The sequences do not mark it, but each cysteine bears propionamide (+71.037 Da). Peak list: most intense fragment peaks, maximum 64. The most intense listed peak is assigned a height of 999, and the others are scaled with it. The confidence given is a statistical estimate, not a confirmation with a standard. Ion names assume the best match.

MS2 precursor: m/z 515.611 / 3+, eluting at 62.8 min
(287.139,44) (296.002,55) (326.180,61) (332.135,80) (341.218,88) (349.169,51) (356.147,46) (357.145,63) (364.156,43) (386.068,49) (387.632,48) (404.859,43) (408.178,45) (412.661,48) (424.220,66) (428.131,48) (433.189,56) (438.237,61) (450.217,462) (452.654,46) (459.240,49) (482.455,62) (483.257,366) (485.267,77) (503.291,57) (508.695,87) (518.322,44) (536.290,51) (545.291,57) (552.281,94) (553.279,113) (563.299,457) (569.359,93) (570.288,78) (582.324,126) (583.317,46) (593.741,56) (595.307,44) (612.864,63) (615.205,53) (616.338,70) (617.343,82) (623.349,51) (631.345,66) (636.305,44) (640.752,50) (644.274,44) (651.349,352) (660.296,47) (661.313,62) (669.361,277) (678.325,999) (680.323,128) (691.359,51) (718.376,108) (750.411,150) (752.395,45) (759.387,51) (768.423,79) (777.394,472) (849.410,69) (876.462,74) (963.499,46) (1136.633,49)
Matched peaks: y_2-NH3+ (332.135), y_2+ (349.169), y_3-NH3+ (433.189), y_3+ (450.217), b_5+ (483.257), y_4-H2O+ (545.291), y_4+ (563.299), int. PTANVS (570.288), b_6+ (582.324), b_7-H2O+ (651.349), b_7+ (669.361), y_5+ (678.325), b_8-H2O+ (750.411), y_6-H2O+ (759.387), b_8+ (768.423), y_6+ (777.394), y_7+ (876.462), y_8+ (963.499)
Sequence: VPTANVSVVDLTCR 0.99
Formula: C65H113N19O22S | Intensity explained: 60% | Cleavages seen: 8 of 13 | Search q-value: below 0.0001 | Source protein: Glyceraldehyde-3-phosphate dehydrogenase (GAPDH, P04406) | Position in protein: 235-248 | Taxon: Homo sapiens | Measured neutral mass: 1543.811 Da | Order taken from the database: V1-N5, C13-R14

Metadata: Organism(s): Homo sapiens. Conditions of this sample: material: cerebral cortex; clinical group: Alzheimer disease; extract: sarkosyl-insoluble fraction. The sample was digested using trypsin. Instrument for these spectra: timsTOF Pro.